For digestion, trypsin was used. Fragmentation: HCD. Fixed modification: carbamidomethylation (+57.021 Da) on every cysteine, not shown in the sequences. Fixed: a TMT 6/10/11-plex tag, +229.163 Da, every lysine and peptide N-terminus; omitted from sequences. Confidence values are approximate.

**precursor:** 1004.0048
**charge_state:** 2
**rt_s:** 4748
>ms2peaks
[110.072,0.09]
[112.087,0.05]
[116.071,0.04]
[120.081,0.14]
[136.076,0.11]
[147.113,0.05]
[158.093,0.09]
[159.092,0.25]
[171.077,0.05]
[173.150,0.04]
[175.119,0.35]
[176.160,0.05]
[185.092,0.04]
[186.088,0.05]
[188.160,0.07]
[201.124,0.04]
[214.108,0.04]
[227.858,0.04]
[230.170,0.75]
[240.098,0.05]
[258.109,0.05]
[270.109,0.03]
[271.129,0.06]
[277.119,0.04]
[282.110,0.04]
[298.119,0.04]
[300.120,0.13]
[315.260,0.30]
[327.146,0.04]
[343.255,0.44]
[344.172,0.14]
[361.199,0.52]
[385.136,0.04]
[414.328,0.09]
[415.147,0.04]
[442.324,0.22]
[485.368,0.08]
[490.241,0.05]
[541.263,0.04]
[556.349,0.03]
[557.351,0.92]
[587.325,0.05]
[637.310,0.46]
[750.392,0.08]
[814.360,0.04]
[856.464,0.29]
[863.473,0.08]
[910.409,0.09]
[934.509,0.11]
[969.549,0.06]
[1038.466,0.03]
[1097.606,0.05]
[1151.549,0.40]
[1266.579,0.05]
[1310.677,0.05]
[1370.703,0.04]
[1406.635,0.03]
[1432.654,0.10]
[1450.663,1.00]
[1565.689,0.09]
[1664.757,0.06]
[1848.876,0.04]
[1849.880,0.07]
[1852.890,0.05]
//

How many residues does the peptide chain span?
The peptide is 15 residues long.

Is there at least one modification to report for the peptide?
No, none to report.

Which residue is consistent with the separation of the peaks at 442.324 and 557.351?
The gap is 115.027, which matches aspartate (D), residue mass 115.027.

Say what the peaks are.
112.087: R-NH3 immonium
120.081: F immonium
158.093: y1-NH3
159.092: W immonium
175.119: y1
185.092: internal-PS
186.088: internal-QG
230.170: intact tag
277.119: internal-FE
282.110: internal-DPS-H2O
300.120: internal-DPS
315.260: a1
343.255: b1
344.172: y2-NH3
361.199: y2
414.328: a2
415.147: internal-DPSD
442.324: b2
490.241: y3
541.263: internal-PSDLQ
557.351: b3
637.310: y4
856.464: b6
910.409: y7
969.549: b7
1038.466: y8
1097.606: b8
1151.549: y9
1266.579: y10
1370.703: b11
1432.654: y12-H2O
1450.663: y12
1565.689: y13
1664.757: y14

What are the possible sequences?
LVDPSDLQGTDFEWR
Estimated probability: 99%

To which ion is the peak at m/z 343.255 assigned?
That peak, m/z 343.255, is b1: the first residue (L), charge 1+.